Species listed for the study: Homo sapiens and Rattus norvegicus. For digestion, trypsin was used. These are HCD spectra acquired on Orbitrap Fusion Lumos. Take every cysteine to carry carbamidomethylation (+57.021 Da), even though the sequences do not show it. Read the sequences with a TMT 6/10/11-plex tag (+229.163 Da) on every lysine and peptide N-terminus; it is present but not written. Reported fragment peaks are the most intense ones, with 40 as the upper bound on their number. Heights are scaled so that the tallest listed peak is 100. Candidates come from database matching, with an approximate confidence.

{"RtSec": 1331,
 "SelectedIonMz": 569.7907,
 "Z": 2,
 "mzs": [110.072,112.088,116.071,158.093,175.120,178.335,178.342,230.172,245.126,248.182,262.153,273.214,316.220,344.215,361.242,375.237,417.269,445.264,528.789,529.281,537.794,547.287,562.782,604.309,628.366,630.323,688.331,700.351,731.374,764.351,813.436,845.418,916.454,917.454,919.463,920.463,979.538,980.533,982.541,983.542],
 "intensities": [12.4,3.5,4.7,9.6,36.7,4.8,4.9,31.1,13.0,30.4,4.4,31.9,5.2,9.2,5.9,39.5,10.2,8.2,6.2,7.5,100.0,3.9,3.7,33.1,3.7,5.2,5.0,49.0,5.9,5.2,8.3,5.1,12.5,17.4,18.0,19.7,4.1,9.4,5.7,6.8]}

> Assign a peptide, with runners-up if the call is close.
NTM(ox)GDLSR
ID confidence: almost certain, 99%
Close rivals: none found

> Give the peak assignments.
mz,ion
537.794,p-CH4SO^2
700.351,b_5-CH4SO
375.237,y_3
175.120,y_1
230.172,cleaved tag
245.126,y_2-NH3
417.269,a_2
158.093,y_1-NH3
344.215,b_1
813.436,b_6-CH4SO
445.264,b_2
529.281,y_5-H2O
731.374,y_7-CH4SO
630.323,y_6-CH4SO
316.220,a_1
764.351,b_5
262.153,y_2
547.287,y_5
112.088,imm. R-NH3

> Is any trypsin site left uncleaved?
None present.